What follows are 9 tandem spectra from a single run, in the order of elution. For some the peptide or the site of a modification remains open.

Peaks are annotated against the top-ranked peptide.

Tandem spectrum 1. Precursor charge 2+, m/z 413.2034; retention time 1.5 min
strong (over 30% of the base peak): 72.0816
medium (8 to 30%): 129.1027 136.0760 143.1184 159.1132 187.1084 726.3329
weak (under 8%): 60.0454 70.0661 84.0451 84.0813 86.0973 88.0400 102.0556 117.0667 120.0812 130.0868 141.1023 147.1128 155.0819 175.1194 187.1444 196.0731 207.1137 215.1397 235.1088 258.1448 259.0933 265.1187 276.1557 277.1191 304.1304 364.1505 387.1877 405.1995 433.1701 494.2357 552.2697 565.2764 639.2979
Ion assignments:
imm. S	60.0454
imm. V	72.0816
imm. E-H2O	84.0451
imm. K-NH3	84.0813
imm. E	102.0556
imm. F	120.0812
y1-H2O	129.1027
y1-NH3	130.0868
y1	147.1128
a2	159.1132
b2	187.1084
int(SF-CO)	207.1137
int(SF)	235.1088
y2-H2O	258.1448
int(EE)	259.0933
y2	276.1557
int(FE)	277.1191
int(SFE)	364.1505
y3-H2O	387.1877
y3	405.1995
y4	552.2697
y5	639.2979
y6	726.3329
Proposed peptide: VSSFEEK
How sure: confident, 99%
Modified residues: none | Formula: C36H56N8O14 | Calculated mass: 824.3916 Da | Intensity explained: 80% | Bond coverage: 6 of 6

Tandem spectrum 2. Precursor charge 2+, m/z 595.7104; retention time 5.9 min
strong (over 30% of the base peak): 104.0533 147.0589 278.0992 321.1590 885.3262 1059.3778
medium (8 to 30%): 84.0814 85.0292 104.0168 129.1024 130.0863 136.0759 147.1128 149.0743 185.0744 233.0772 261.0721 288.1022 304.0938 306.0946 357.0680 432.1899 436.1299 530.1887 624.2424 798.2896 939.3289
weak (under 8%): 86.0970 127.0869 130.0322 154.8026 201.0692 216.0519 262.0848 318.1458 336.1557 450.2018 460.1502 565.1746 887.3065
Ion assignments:
imm. K-NH3	84.0814
imm. M	104.0533
y1-H2O	129.1024
y1-NH3	130.0863
y1	147.1128
int(C(+71.04)S)	262.0848
a2	278.0992
int(C(+71.04)E)	304.0938
b2	306.0946
y2	321.1590
y3-H2O	432.1899
int(C(+71.04)SC(+71.04))	436.1299
y3	450.2018
y7++	530.1887
int(SC(+71.04)C(+71.04)E)	565.1746
y4	624.2424
y5	798.2896
y6	885.3262
y7	1059.3778
Proposed peptide: MC(+71.04)SC(+71.04)C(+71.04)EC(+71.04)K
How sure: confident, 99%
Modified residues: propionamide on C2, propionamide on C4, propionamide on C5 and propionamide on C7 | Formula: C43H75N13O16S5 | Calculated mass: 1189.4058 Da | Intensity explained: 69% | Bond coverage: 7 of 7

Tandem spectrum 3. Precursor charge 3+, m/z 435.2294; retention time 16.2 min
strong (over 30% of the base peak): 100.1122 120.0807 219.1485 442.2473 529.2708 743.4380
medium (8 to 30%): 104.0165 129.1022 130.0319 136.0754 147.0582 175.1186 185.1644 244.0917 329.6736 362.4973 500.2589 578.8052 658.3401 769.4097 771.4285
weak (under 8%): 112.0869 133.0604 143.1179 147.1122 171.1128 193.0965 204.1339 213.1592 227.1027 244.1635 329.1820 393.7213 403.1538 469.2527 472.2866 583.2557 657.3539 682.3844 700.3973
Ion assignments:
imm. R-NH3	112.0869
imm. F	120.0807
y1	175.1186
a2	219.1485
y6++	393.7213
y7++	442.2473
y8++	529.2708
y9++	578.8052
y6-NH3	769.4097
Proposed peptide: FVC(+71.04)PPNRPFR
How sure: confident, 99%
Modified residues: propionamide on C3 | Formula: C60H90N18O13S | Calculated mass: 1302.6655 Da | Intensity explained: 43% | Bond coverage: 5 of 9

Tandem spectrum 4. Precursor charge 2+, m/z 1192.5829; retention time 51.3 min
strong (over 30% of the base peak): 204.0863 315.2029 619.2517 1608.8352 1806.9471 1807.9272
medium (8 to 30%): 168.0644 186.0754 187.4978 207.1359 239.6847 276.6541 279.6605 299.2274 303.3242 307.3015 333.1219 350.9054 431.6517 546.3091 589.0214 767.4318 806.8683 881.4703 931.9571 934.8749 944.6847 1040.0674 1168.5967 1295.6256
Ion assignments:
y3	315.2029
b3	333.1219
y8	767.4318
y10	881.4703
y12	1168.5967
y16	1608.8352
y18	1806.9471
Proposed peptide: C(+71.04)SATGSPTPTLEWTGGPGGQLPAK
How sure: fairly confident, 90%
Modified residues: propionamide on C1 | Formula: C103H162N28O35S | Calculated mass: 2383.1478 Da | Intensity explained: 37% | Bond coverage: 7 of 23

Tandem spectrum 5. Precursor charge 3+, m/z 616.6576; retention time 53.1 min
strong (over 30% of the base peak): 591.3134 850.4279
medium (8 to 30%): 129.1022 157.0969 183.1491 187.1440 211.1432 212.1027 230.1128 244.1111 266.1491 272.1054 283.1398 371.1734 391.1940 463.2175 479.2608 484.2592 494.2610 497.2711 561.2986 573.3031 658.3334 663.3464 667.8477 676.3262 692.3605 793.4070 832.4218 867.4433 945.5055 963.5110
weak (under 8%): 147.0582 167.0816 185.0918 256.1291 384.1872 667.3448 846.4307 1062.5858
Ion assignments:
y1-H2O	129.1022
int(PS-CO)	157.0969
int(PS-H2O)	167.0816
int(LP-CO)	183.1491
int(PS)	185.0918
int(LP)	211.1432
b3-H2O	212.1027
b3	230.1128
int(PC(+71.04)-CO)	244.1111
int(PC(+71.04))	272.1054
b4-H2O	283.1398
int(PC(+71.04)V)	371.1734
b5-H2O	384.1872
int(LPC(+71.04)V)	484.2592
y4	494.2610
b6-H2O	497.2711
y5-H2O	573.3031
y5	591.3134
y12-H2O++	658.3334
y12++	667.3448
y12++ isotope	667.8477
y6	692.3605
y7	793.4070
y8-H2O	832.4218
y8	850.4279
b9-H2O	867.4433
y9-H2O	945.5055
y9	963.5110
y10	1062.5858
Proposed peptide: GATATLPC(+71.04)VLGTTPPSYK
How sure: confident, 99%
Modified residues: propionamide on C8 | Formula: C82H134N20O26S | Calculated mass: 1846.9499 Da | Intensity explained: 82% | Bond coverage: 9 of 17

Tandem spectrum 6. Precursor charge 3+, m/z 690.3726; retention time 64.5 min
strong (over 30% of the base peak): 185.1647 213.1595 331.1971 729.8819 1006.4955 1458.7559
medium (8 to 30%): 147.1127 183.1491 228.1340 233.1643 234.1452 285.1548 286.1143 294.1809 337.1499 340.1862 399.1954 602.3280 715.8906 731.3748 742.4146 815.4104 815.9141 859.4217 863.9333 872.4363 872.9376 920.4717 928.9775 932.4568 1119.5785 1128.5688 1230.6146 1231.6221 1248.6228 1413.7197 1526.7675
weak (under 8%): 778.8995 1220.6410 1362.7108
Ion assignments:
y15++	778.8995
Proposed peptide: ITQAVLGAHDGGVFGLC(+71.04)ALR
How sure: tentative, 60%

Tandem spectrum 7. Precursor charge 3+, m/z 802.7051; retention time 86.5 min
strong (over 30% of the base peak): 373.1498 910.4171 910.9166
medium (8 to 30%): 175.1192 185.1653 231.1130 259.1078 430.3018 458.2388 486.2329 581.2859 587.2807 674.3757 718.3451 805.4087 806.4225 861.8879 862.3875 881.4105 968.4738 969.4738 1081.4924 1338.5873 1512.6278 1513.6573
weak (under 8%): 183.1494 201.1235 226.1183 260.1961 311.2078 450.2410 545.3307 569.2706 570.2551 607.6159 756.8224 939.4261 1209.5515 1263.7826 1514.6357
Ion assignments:
y1	175.1192
a2	231.1130
b2	259.1078
b3	373.1498
y3	450.2410
a4	458.2388
b4	486.2329
b5-H2O	569.2706
b5-NH3	570.2551
y4	581.2859
b5	587.2807
y5	718.3451
y11++	756.8224
y13++	861.8879
y13++ isotope	862.3875
y6	881.4105
y14++	910.4171
y14++ isotope	910.9166
y8	1081.4924
y9	1209.5515
y10	1338.5873
y11	1512.6278
Proposed peptide: (-17.03)-QFNLTPPIC(+71.04)EQAEYHMFQR
How sure: confident, 99%
Modified residues: cyclisation to pyroglutamate on the N-terminus and propionamide on C9 | Formula: C108H156N28O31S2 | Calculated mass: 2405.0933 Da | Intensity explained: 73% | Bond coverage: 14 of 18

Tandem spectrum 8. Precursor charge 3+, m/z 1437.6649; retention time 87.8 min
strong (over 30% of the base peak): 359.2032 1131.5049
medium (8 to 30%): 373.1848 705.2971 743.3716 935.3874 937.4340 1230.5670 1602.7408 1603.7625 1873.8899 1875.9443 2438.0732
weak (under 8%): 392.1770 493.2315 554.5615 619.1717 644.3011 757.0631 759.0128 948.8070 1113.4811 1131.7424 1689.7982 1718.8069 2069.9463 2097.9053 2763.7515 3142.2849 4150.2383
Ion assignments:
y3	359.2032
int(PFQ)	373.1848
b3	392.1770
b4	493.2315
int(PSSPFQ)	644.3011
y6	705.2971
y8	935.3874
y17++	937.4340
y10-H2O	1113.4811
y10	1131.5049
y11	1230.5670
y14	1602.7408
y15	1689.7982
b15	1718.8069
y17	1873.8899
b18	2097.9053
b22	2438.0732
Proposed peptide: VEYTPYEEGLHSVDVTYDGSPVPSSPFQVPVTEGC(+71.04)DPSR
How sure: fairly confident, 90%
Modified residues: propionamide on C35 | Formula: C190H280N46O67S | Calculated mass: 4309.9638 Da | Intensity explained: 77% | Bond coverage: 12 of 38

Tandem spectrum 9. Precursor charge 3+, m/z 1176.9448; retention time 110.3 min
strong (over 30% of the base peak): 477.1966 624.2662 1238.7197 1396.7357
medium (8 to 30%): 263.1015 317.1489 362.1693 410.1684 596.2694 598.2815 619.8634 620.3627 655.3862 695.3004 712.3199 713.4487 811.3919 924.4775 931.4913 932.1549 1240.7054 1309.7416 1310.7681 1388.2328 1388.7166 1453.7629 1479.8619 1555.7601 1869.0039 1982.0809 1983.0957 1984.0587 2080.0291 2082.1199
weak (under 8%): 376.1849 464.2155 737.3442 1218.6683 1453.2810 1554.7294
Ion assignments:
int(FD)	263.1015
b3	362.1693
int(DFI)	376.1849
int(FDF)	410.1684
b4	477.1966
a5	596.2694
int(PGSDQL)	598.2815
y12++	619.8634
y12++ isotope	620.3627
b5	624.2662
y13++	655.3862
y7	713.4487
b6	737.3442
y23++	1218.6683
y12	1238.7197
y13	1309.7416
y27-NH3++	1388.2328
y27++	1396.7357
y28++	1453.2810
y15	1479.8619
y18	1869.0039
y19	1982.0809
y19 isotope	1983.0957
Proposed peptide: DVFDFIPGSDQLNVISC(+71.04)QGLAPSQGRPGLSLVK
How sure: fairly confident, 90%
Modified residues: propionamide on C17 | Formula: C156H250N42O49S | Calculated mass: 3527.8083 Da | Intensity explained: 70% | Bond coverage: 11 of 32

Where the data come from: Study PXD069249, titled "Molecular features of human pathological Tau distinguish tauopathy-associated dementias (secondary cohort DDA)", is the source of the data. Sample organism: Homo sapiens. Pathological Tau was isolated from post-mortem brain tissue of people with different tauopathies to find disease-specific molecular features. This subset compares progressive supranuclear palsy, corticobasal degeneration and Pick's disease in one brain region (Brodmann area 39). Sample details: material: brain tissue, Brodmann area 39; extract: sarkosyl-insoluble fraction; clinical group: progressive supranuclear palsy. The sample was digested using trypsin. Acquired on Q Exactive HF with HCD.